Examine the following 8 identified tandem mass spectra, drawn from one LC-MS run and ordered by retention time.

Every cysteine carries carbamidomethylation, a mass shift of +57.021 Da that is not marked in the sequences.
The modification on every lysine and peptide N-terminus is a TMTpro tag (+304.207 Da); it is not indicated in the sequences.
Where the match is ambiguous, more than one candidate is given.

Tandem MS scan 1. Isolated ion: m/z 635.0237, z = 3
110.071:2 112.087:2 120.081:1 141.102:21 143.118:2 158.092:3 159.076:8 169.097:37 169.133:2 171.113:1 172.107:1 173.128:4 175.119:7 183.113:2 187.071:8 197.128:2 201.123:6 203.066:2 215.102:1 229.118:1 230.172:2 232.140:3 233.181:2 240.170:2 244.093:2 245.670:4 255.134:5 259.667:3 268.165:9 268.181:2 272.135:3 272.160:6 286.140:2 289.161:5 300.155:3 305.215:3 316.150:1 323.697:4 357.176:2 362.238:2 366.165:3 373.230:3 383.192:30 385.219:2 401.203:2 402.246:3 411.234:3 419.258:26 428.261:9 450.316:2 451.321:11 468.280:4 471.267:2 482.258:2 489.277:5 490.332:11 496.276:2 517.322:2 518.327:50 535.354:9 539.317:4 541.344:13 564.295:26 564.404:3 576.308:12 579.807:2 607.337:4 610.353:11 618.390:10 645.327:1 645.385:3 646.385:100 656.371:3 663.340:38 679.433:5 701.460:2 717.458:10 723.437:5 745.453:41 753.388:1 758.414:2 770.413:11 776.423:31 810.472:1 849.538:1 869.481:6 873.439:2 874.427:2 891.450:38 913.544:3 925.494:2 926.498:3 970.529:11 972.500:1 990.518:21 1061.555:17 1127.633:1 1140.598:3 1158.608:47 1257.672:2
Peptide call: GGVQVPAVDISSSLGGR [0.99]
Chemical formula: C75[13C]7H140N22[15N]2O27
Monoisotopic mass: 1902.0495 Da
Share of listed intensity explained: 74%
From protein: Neuroblast differentiation-associated protein AHNAK (AHNAK, Q09666)
Measured neutral mass: 1902.049 Da
Fragment assignments:
175.119	y1+
232.140	y2+
289.161	y3+
402.246	y4+
489.277	y5+
576.308	y6+
663.340	y7+
776.423	y8+
891.450	y9+
990.518	y10+
1061.555	y11+
1158.608	y12+
579.807	y12++
1257.672	y13+
362.238	b1+
419.258	b2+
518.327	b3+
646.385	b4+
745.453	b5+
913.544	b7+
1127.633	b9+
158.092	y1-NH3+
272.135	y3-NH3+
385.219	y4-NH3+
471.267	y5-H2O+
645.327	y7-H2O+
758.414	y8-H2O+
873.439	y9-H2O+
874.427	y9-NH3+
972.500	y10-H2O+
1140.598	y12-H2O+
490.332	a3+
618.390	a4+
717.458	a5+
141.102	internal-PA-CO
143.118	internal-AV-CO
169.097	internal-PA
169.133	internal-VP-CO
171.113	internal-AV
173.128	internal-IS-CO
183.113	internal-IS-H2O
197.128	internal-VP
201.123	internal-IS
215.102	internal-VD
229.118	internal-DI
268.165	internal-VPA
286.140	internal-AVD
316.150	internal-DIS
383.192	internal-PAVD
496.276	internal-PAVDI
112.087	imm R-NH3
305.215	tag ion

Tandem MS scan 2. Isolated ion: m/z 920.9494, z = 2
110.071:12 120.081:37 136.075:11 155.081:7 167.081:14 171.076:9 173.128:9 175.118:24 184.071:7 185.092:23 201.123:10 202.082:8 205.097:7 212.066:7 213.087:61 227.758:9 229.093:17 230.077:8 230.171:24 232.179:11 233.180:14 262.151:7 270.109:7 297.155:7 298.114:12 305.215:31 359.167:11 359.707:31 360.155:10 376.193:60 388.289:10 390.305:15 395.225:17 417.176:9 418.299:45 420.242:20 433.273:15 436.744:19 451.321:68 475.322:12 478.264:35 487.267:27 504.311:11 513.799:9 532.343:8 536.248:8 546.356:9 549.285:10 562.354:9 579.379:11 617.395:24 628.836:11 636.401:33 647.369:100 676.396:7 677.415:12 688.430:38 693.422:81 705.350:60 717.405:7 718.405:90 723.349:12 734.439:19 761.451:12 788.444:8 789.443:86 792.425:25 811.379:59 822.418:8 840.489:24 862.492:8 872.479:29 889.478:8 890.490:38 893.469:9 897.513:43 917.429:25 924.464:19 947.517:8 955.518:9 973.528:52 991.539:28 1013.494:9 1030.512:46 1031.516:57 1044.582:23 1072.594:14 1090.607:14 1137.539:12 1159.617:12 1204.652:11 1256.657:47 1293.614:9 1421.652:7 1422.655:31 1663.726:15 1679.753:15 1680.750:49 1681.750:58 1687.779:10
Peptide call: DEFDIPDLTDNSR [0.99]
Chemical formula: C72[13C]7H122N18[15N]2O30
Monoisotopic mass: 1839.8811 Da
Share of listed intensity explained: 21%
From protein: Serine/threonine-protein kinase MRCK gamma (CDC42BPG, Q6DT37)
Measured neutral mass: 1839.884 Da
Fragment assignments:
175.118	y1+
262.151	y2+
376.193	y3+
705.350	y6+
917.429	y8+
1030.512	y9+
1421.652	y12+
420.242	b1+
549.285	b2+
811.379	b4+
924.464	b5+
359.167	y3-NH3+
1013.494	y9-NH3+
120.081	imm F
305.215	tag ion
1031.516	y9+ M+1
Looks chimeric with: IGGDAATTVNNSTPDFGFGGQK (3+), giving y1+ 451.321, b2+ 475.322, b3+ 532.343, y2+ 579.379, y3+ 636.401, b4+ 647.369, y4+ 693.422, b5+ 718.405, b6+ 789.443, y5+ 840.489, b7+ 890.490, y6+ 897.513, b8+ 991.539, y7+ 1044.582, b9+ 1090.607, b10+ 1204.652, y9+ 1256.657

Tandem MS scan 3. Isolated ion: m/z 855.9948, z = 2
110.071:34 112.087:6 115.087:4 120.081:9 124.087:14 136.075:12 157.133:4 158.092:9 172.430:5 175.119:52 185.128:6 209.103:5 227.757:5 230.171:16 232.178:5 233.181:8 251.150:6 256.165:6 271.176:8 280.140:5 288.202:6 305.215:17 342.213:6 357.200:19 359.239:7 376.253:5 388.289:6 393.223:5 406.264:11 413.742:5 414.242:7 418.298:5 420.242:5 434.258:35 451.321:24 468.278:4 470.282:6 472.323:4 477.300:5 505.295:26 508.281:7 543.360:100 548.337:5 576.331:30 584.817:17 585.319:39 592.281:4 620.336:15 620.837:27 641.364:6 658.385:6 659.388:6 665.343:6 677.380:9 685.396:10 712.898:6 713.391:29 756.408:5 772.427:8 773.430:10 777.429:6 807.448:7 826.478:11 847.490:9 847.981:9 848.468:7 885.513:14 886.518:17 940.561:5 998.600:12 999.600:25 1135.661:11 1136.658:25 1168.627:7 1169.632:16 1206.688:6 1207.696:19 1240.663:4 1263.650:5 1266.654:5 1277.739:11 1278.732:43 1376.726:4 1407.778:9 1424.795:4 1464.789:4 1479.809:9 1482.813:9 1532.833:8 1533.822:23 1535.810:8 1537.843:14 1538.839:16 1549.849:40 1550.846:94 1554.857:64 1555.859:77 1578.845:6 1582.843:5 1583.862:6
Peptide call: EAAHLLNDALAIR [0.99]
Chemical formula: C69[13C]7H128N20[15N]2O22
Monoisotopic mass: 1709.9749 Da
Share of listed intensity explained: 38%
From protein: Kinesin light chain 2 (KLC2, Q9H0B6)
Measured neutral mass: 1709.975 Da
Fragment assignments:
175.119	y1+
288.202	y2+
359.239	y3+
472.323	y4+
543.360	y5+
658.385	y6+
772.427	y7+
885.513	y8+
998.600	y9+
1135.661	y10+
1206.688	y11+
1277.739	y12+
434.258	b1+
505.295	b2+
576.331	b3+
713.391	b4+
826.478	b5+
470.282	b6++
1168.627	b8+
584.817	b8++
620.336	b9++
158.092	y1-NH3+
271.176	y2-NH3+
342.213	y3-NH3+
641.364	y6-NH3+
406.264	a1+
477.300	a2+
548.337	a3+
685.396	a4+
847.490	p-NH3++
256.165	internal-ALA
280.140	internal-AAH
393.223	internal-AAHL
110.071	imm H
112.087	imm R-NH3
305.215	tag ion

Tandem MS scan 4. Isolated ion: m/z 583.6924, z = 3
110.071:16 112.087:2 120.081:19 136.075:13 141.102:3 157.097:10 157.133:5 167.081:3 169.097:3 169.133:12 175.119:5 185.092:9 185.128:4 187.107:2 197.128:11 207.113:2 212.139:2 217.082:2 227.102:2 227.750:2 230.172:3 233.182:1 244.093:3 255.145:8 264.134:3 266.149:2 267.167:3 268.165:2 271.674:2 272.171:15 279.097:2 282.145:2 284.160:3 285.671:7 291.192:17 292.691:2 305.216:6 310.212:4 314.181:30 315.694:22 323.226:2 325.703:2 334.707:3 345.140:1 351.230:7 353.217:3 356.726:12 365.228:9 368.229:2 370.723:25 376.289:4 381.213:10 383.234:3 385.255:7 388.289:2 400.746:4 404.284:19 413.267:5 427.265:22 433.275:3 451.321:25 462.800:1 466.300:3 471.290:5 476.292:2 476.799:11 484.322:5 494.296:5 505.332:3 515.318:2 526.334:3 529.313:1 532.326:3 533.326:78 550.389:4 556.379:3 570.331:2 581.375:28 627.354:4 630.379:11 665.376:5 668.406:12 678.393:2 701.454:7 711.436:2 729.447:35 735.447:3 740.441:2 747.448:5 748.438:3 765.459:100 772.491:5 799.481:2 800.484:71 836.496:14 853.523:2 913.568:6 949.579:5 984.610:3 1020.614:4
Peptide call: VEPVALAPSPVIPR [0.99]
Chemical formula: C75[13C]7H138N18[15N]2O21
Monoisotopic mass: 1748.0521 Da
Share of listed intensity explained: 66%
From protein: Transcription initiation factor TFIID subunit 3 (TAF3, Q5VWG9)
Measured neutral mass: 1748.055 Da
Fragment assignments:
175.119	y1+
272.171	y2+
385.255	y3+
484.322	y4+
581.375	y5+
291.192	y5++
668.406	y6+
334.707	y6++
765.459	y7+
383.234	y7++
836.496	y8+
949.579	y9+
1020.614	y10+
404.284	b1+
533.326	b2+
630.379	b3+
729.447	b4+
800.484	b5+
913.568	b6+
984.610	b7+
255.145	y2-NH3+
368.229	y3-NH3+
325.703	y6-H2O++
747.448	y7-H2O+
748.438	y7-NH3+
515.318	b2-H2O+
711.436	b4-H2O+
376.289	a1+
505.332	a2+
701.454	a4+
772.491	a5+
141.102	internal-AP-CO
157.097	internal-PS-CO
157.133	internal-AL-CO
167.081	internal-PS-H2O
169.097	internal-AP
169.133	internal-PV-CO
185.092	internal-PS
185.128	internal-AL
197.128	internal-PV
227.102	internal-EP
264.134	internal-PSP-H2O
266.149	internal-SPV-H2O
268.165	internal-PVA
282.145	internal-PSP
284.160	internal-SPV
310.212	internal-PVI
353.217	internal-ALAP
381.213	internal-PSPV
494.296	internal-PSPVI
112.087	imm R-NH3
305.216	tag ion

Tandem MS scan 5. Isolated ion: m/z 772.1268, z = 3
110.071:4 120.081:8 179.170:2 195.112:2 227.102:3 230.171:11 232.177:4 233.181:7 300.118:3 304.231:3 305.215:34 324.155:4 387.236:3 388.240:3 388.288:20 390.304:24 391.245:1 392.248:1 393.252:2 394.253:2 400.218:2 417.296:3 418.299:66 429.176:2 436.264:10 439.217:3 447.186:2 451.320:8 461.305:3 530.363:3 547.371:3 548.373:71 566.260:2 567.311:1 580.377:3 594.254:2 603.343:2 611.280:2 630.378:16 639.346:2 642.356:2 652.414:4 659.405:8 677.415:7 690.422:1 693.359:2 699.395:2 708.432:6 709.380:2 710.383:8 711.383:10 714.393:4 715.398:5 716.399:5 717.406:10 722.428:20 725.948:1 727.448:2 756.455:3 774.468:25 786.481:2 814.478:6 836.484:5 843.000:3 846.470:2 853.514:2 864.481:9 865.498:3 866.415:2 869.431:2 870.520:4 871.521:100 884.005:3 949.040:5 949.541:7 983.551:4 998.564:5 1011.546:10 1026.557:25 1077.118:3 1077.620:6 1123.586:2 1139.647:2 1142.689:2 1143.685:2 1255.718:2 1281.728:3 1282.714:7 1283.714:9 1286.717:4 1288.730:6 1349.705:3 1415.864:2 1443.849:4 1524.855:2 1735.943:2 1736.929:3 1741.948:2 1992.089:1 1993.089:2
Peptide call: LPDSFFKPPEPK [0.99]
Chemical formula: C92[13C]21H175N17[15N]6O27
Monoisotopic mass: 2313.3554 Da
Share of listed intensity explained: 71%
From protein: Transcriptional coactivator YAP1 (YAP1, P46937)
Measured neutral mass: 2313.359 Da
Fragment assignments:
451.320	y1+
548.373	y2+
677.415	y3+
774.468	y4+
871.521	y5+
436.264	y5++
652.414	y6++
725.948	y7++
843.000	y9++
949.040	y11++
418.299	b1+
630.378	b3+
717.406	b4+
864.481	b5+
1011.546	b6+
1443.849	b7+
722.428	b7++
884.005	b10++
530.363	y2-H2O+
659.405	y3-H2O+
756.455	y4-H2O+
853.514	y5-H2O+
699.395	b4-H2O+
846.470	b5-H2O+
390.304	a1+
836.484	a5+
983.551	a6+
195.112	internal-PP
227.102	internal-PE
300.118	internal-PDS
324.155	internal-PPE
447.186	internal-PDSF
580.377	internal-FK
594.254	internal-PDSFF
727.448	internal-FFK
814.478	internal-SFFK
1026.557	internal-PDSFFK
120.081	imm F
305.215	tag ion
949.541	y11++ M+1

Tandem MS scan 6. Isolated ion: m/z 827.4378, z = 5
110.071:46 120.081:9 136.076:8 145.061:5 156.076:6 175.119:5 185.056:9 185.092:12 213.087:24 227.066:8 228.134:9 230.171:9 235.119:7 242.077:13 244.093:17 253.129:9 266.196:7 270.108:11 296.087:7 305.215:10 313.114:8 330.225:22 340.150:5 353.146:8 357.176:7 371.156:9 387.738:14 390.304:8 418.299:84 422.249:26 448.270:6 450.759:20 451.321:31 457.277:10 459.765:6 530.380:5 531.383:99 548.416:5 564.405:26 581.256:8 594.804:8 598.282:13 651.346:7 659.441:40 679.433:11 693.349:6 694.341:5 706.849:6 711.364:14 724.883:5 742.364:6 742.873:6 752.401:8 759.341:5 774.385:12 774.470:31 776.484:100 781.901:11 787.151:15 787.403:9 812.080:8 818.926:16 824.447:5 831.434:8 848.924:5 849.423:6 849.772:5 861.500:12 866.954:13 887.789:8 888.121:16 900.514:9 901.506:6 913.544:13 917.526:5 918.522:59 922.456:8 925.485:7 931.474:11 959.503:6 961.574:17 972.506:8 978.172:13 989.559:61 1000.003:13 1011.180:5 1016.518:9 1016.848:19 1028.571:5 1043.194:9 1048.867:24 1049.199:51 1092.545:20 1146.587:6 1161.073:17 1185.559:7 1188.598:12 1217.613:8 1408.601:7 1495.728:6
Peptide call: LLQDSGAPDGTLNIIHGQHEAVNFICDHPDIK [0.90]
Chemical formula: C169[13C]14H288N46[15N]4O56S
Monoisotopic mass: 4132.1297 Da
Share of listed intensity explained: 73%
From protein: Methylmalonate-semialdehyde/malonate-semialdehyde dehydrogenase [acylating], mitochondrial (ALDH6A1, Q02252)
Measured neutral mass: 4132.153 Da
Fragment assignments:
451.321	y1+
564.405	y2+
679.433	y3+
776.484	y4+
913.544	y5+
457.277	y5++
1028.571	y6+
1188.598	y7+
594.804	y7++
651.346	y8++
724.883	y9++
781.901	y10++
831.434	y11++
866.954	y12++
931.474	y13++
1000.003	y14++
1092.545	y16++
1161.073	y17++
774.385	y17+++
1217.613	y18++
812.080	y18+++
849.772	y19+++
887.789	y20+++
925.485	y21+++
978.172	y23+++
1016.518	y24+++
1048.867	y25+++
418.299	b1+
531.383	b2+
659.441	b3+
774.470	b4+
861.500	b5+
918.522	b6+
989.559	b7+
448.270	y5-H2O++
900.514	b6-H2O+
390.304	a1+
145.061	internal-SG
185.092	internal-PD-CO
213.087	internal-PD
228.134	internal-LN
235.119	internal-HP
244.093	internal-QD
270.108	internal-PDG
357.176	internal-LQD
371.156	internal-PDGT
598.282	internal-PDGTLN
110.071	imm H
120.081	imm F
305.215	tag ion
888.121	y20+++ M+1
1016.848	y24+++ M+1
1049.199	y25+++ M+1

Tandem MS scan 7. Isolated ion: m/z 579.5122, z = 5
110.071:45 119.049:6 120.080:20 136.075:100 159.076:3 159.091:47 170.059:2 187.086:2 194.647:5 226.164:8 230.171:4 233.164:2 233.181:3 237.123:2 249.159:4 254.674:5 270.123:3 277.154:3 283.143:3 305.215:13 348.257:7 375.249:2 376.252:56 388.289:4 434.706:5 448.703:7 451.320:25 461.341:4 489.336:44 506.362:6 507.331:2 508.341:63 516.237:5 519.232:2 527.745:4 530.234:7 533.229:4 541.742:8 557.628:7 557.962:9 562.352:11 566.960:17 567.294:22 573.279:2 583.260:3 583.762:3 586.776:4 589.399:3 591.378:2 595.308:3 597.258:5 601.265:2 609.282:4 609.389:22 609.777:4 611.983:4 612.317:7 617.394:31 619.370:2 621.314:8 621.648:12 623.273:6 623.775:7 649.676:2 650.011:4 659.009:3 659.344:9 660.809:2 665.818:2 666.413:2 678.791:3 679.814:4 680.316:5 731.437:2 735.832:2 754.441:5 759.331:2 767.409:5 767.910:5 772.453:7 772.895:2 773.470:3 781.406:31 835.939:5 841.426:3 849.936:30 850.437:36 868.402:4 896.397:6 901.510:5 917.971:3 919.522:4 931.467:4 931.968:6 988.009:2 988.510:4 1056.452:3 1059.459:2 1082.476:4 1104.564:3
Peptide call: AIQWGEDGRPFHYLFYTGK [0.99]
Chemical formula: C125[13C]14H199N29[15N]4O34
Monoisotopic mass: 2892.5208 Da
Share of listed intensity explained: 75%
From protein: Small ribosomal subunit protein uS9m (MRPS9, P82933)
Measured neutral mass: 2892.525 Da
Fragment assignments:
451.320	y1+
226.164	y1++
508.341	y2+
254.674	y2++
609.389	y3+
772.453	y4+
919.522	y5+
376.252	b1+
489.336	b2+
617.394	b3+
1104.564	b7+
659.344	b9++
781.406	b11++
849.936	b12++
566.960	b12+++
931.467	b13++
621.314	b13+++
988.009	b14++
659.009	b14+++
591.378	y3-H2O+
754.441	y4-H2O+
901.510	y5-H2O+
772.895	b11-NH3++
841.426	b12-NH3++
348.257	a1+
461.341	a2+
589.399	a3+
159.076	internal-TG
249.159	internal-YL-CO
277.154	internal-YL
110.071	imm H
120.080	imm F
136.075	imm Y
159.091	imm W
305.215	tag ion
567.294	b12+++ M+1
621.648	b13+++ M+1
850.437	b12++ M+1
931.968	b13++ M+1
988.510	b14++ M+1

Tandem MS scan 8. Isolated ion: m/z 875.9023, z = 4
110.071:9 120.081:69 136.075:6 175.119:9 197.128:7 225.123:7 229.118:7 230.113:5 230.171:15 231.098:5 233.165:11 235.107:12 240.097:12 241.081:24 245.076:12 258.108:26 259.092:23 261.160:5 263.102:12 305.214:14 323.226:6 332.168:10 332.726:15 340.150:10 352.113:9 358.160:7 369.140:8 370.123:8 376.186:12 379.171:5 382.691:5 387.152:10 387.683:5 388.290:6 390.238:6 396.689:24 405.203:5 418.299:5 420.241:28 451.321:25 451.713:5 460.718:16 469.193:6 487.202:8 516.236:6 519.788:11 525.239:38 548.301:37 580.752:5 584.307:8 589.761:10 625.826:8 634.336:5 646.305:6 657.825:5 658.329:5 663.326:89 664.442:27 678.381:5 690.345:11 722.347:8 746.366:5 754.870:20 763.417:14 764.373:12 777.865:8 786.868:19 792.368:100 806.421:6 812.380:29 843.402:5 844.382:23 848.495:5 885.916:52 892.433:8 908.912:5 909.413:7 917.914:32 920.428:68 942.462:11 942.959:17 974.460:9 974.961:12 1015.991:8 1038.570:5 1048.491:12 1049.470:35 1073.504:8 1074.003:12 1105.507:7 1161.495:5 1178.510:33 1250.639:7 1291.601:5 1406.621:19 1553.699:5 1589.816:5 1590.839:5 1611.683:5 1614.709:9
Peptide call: DQDEQEELDFLFDEEM[Oxidation]EQMDGRK [0.99]
Chemical formula: C135[13C]14H228N32[15N]4O56S2
Monoisotopic mass: 3499.5892 Da
Share of listed intensity explained: 79%
From protein: La-related protein 1 (LARP1, Q6PKG0)
Measured neutral mass: 3499.580 Da
Fragment assignments:
451.321	y1+
664.442	y3+
332.726	y3++
390.238	y4++
1038.570	y6+
519.788	y6++
584.307	y7++
657.825	y8++
722.347	y9++
786.868	y10++
844.382	y11++
917.914	y12++
974.460	y13++
1105.507	y15++
420.241	b1+
548.301	b2+
663.326	b3+
792.368	b4+
920.428	b5+
1049.470	b6+
1178.510	b7+
1291.601	b8+
1406.621	b9+
1553.699	b10+
1250.639	y8-CH4SO+
625.826	y8-CH4SO++
690.345	y9-CH4SO++
754.870	y10-CH4SO++
777.865	y10-H2O++
812.380	y11-CH4SO++
885.916	y12-CH4SO++
908.912	y12-H2O++
942.462	y13-CH4SO++
1073.504	y15-CH4SO++
646.305	b3-NH3+
1161.495	b7-NH3+
764.373	a4+
892.433	a5+
229.118	internal-LD
230.113	internal-EQ-CO
231.098	internal-EE-CO
233.165	internal-FL-CO
235.107	internal-DF-CO
240.097	internal-EQ-H2O
241.081	internal-EE-H2O
245.076	internal-DE
258.108	internal-EQ
259.092	internal-EE
261.160	internal-FL
263.102	internal-DF
340.150	internal-ELD-H2O
358.160	internal-ELD
369.140	internal-EQE-H2O
376.186	internal-LDF
387.152	internal-EQE
487.202	internal-EELD
120.081	imm F
305.214	tag ion
658.329	y8++ M+1
909.413	y12-H2O++ M+1
942.959	y13-CH4SO++ M+1
974.961	y13++ M+1
1074.003	y15-CH4SO++ M+1

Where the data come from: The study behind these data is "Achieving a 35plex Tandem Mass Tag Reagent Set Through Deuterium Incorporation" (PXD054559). Species sampled: Homo sapiens. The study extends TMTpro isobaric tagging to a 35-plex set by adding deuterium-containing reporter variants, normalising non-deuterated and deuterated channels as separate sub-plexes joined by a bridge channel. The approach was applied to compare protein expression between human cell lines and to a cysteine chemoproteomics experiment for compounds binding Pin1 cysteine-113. The sample: material: cells. Proteins were cut into peptides with trypsin. The method of fragmentation was HCD.